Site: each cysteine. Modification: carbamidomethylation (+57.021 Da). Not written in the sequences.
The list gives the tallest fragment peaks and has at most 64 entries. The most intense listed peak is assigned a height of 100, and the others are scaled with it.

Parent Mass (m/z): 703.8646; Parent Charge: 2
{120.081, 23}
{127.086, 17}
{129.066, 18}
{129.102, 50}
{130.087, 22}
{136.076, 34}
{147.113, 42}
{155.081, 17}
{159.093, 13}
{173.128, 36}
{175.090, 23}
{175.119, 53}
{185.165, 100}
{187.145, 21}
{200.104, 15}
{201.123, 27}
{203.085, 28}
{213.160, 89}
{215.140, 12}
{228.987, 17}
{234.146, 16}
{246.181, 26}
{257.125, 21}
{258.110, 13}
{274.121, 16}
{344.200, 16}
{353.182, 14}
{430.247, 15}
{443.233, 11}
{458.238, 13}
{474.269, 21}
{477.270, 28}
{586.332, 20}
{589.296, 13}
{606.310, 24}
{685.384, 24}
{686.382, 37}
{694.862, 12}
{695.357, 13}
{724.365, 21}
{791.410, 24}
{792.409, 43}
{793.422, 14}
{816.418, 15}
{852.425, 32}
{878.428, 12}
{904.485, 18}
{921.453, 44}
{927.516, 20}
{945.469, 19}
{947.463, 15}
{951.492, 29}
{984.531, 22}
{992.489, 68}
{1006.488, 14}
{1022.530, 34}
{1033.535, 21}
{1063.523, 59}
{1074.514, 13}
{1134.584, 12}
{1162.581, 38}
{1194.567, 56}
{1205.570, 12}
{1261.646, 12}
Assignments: y1 +K (147.113); y2 +S (234.146); y5 +SGV (477.270); y6 +E (606.310); y8 +SV (792.409); y9 +E (921.453); y10 +A (992.489); y11 +A (1063.523); y12 +M (1194.567); b2 +VL (213.160); b3 +M (344.200); b11 (1074.514); y1-H2O (129.102); y1-NH3 (130.087); a2 (185.165); precursor-H2O(2+) (694.862); precursor-NH3(2+) (695.357); internal-MAA (274.121)
Best hit: VLMAAESVESGVSK, probability 0.99
Chemical formula: C59H103N15O22S
Theoretical neutral mass: 1405.7123 Da
Precursor error: +1.7 ppm
Explained intensity: 42%
Order taken from the database: V1-L2, S7-V8, S10-G11

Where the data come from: Protein digestion was performed with trypsin. MS2 spectra: HCD, acquired on Orbitrap Exploris 480.